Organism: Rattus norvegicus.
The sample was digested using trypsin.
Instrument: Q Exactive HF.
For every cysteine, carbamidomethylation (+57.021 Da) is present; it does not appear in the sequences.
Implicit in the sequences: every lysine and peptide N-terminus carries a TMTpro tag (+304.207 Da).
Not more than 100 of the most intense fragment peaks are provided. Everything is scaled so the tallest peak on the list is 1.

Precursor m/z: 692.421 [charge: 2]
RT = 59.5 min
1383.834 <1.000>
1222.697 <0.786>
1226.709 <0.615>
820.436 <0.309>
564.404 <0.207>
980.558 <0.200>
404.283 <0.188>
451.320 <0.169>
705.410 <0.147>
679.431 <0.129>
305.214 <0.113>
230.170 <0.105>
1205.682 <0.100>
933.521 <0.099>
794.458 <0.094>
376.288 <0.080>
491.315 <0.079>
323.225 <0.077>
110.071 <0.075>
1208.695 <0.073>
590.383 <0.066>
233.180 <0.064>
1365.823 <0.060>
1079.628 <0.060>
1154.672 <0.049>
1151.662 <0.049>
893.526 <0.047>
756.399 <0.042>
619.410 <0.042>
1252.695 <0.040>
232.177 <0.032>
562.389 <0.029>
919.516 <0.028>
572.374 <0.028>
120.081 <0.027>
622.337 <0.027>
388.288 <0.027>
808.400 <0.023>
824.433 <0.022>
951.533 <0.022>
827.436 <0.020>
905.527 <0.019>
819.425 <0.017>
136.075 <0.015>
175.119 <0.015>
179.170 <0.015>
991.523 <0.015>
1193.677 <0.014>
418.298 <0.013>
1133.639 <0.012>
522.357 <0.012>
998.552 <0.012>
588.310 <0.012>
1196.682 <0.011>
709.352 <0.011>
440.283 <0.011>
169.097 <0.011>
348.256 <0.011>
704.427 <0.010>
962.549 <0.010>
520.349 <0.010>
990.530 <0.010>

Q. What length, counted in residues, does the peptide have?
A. Peptide length = 7 residues.

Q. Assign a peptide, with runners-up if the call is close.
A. VSVDDLK
Match probability: 99%

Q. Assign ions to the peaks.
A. [(305.214, "cleaved tag"), (376.288, "a1"), (404.283, "b1"), (451.320, "y1"), (491.315, "b2"), (562.389, "a3"), (564.404, "y2"), (572.374, "b3-18"), (590.383, "b3"), (679.431, "y3"), (705.410, "b4"), (794.458, "y4"), (820.436, "b5"), (893.526, "y5"), (905.527, "a6"), (933.521, "b6"), (962.549, "y6-18"), (980.558, "y6"), (1383.834, "precursor")]

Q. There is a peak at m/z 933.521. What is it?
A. m/z 933.521 is labelled b6, which refers to the first 6 residues (VSVDDL), charge 1+.